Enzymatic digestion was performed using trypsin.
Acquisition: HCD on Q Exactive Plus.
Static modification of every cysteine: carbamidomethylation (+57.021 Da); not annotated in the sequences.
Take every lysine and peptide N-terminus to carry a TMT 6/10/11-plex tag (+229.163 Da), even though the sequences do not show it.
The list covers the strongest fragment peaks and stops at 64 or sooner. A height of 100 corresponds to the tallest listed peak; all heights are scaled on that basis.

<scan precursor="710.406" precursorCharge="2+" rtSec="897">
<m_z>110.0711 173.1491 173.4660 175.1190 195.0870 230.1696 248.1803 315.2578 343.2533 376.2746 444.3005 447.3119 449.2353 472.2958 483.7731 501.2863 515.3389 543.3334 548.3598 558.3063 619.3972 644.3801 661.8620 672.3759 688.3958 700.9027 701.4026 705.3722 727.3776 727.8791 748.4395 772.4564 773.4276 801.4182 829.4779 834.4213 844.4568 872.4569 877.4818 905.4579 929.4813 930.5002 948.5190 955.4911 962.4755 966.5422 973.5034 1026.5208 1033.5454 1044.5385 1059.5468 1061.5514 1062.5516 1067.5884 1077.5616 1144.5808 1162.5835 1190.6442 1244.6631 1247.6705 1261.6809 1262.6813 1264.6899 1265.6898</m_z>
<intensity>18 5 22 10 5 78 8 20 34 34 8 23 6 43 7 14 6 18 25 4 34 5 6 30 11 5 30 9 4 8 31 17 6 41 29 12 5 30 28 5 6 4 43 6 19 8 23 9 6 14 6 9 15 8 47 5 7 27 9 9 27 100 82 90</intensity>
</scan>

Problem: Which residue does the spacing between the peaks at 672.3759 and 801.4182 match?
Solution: Between the peaks lies a gap of 129.0423, matching glutamate (E), for which the residue mass is 129.0426.

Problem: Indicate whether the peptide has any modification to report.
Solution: The answer is no.

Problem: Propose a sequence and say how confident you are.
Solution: {"LEAEEATAK": "high"}

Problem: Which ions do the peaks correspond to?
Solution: 230.17: tag ion | 315.26: a1 | 343.25: b1 | 376.27: y1 | 444.30: a2 | 447.31: y2 | 472.30: b2 | 515.34: a3 | 543.33: b3 | 548.36: y3 | 619.40: y4 | 644.38: a4 | 672.38: b4 | 701.40: prec-H2O++ | 748.44: y5 | 773.43: a5 | 801.42: b5 | 844.46: a6 | 872.46: b6 | 877.48: y6 | 930.50: y7-H2O | 948.52: y7 | 955.49: b7-H2O | 973.50: b7 | 1026.52: b8-H2O | 1044.54: b8 | 1059.55: y8-H2O | 1077.56: y8

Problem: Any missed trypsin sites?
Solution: None present.

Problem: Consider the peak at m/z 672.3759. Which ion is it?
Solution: Peak m/z 672.3759 -> b4: the first 4 residues (LEAE), charge 1+.